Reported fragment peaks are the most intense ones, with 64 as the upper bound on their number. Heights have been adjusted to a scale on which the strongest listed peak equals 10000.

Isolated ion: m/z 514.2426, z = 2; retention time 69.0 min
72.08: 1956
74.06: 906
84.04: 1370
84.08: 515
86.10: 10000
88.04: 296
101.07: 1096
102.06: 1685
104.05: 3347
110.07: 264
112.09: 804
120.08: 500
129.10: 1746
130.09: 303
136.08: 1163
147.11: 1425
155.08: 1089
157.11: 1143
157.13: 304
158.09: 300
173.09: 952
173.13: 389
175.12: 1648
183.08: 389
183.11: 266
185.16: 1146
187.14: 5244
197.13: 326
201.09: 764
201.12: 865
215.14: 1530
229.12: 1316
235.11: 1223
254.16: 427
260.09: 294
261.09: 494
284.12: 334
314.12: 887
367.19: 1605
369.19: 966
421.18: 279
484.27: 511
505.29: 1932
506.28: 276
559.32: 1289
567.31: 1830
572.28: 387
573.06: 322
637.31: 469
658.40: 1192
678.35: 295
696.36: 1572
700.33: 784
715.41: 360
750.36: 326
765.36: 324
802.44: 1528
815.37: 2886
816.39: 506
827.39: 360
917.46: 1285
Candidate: EAMESIGYK, 0.99
PTMs: none; Chemical formula: C44H70N10O16S; Calculated mass: 1026.4692 Da; Precursor error: +1.4 ppm; Share of listed intensity explained: 43%; Observed mass: 1026.471 Da; Residues the ladder does not order: E1-A2, S5-I6, G7-Y8
Fragment annotation: 147.11 -> y1 | 367.19 -> y3 | 567.31 -> y5 | 696.36 -> y6 | 827.39 -> y7 | 201.09 -> b2 | 129.10 -> y1-H2O | 130.09 -> y1-NH3 | 678.35 -> y6-H2O | 183.08 -> b2-H2O | 314.12 -> b3-H2O | 102.06 -> a1 | 173.09 -> a2 | 84.04 -> E-H2O immonium | 84.08 -> K-NH3 immonium | 86.10 -> L/I immonium | 104.05 -> M immonium | 136.08 -> Y immonium

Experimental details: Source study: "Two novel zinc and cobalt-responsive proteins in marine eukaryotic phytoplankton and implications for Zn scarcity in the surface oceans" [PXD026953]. The sample: organism: Thalassiosira pseudonana; strain: CCMP1335; material: whole cells; treatment: zinc added (no cobalt); time: log phase; medium: EDTA-buffered trace metal seawater medium. Protease: trypsin. Mass spectrometer: Q Exactive.